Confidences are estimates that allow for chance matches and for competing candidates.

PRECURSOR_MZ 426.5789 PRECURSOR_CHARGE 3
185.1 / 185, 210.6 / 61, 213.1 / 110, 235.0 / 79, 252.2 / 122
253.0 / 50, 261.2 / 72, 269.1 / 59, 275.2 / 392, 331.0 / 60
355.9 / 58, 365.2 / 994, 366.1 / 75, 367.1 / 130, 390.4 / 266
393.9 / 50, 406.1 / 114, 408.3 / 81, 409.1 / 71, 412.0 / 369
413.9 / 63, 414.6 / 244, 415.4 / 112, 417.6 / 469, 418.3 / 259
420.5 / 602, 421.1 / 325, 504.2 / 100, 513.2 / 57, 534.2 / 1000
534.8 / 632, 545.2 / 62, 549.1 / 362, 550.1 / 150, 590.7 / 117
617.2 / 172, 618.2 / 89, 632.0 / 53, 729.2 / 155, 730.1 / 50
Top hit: PRPPTPSTIPSK (prob. 0.99)
PTMs: none
Elemental formula: C57H96N16O17
Theoretical neutral mass: 1276.7139 Da
Precursor error: +0.7 ppm
Backbone bonds with an ion: 5 of 11
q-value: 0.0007
Peak identities: 365.2 -> y7(2+), 417.6 -> b8(2+), 275.2 -> b5(2+), 549.1 -> b5, 729.2 -> y7, 550.1 -> b5 isotope, 367.1 -> b7(2+), 590.7 -> y11(2+), 545.2 -> y5, 331.0 -> y3, 730.1 -> y7 isotope

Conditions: Protease: trypsin. MS/MS fragmentation: CID. Fragment m/z values are accurate only to about 0.5.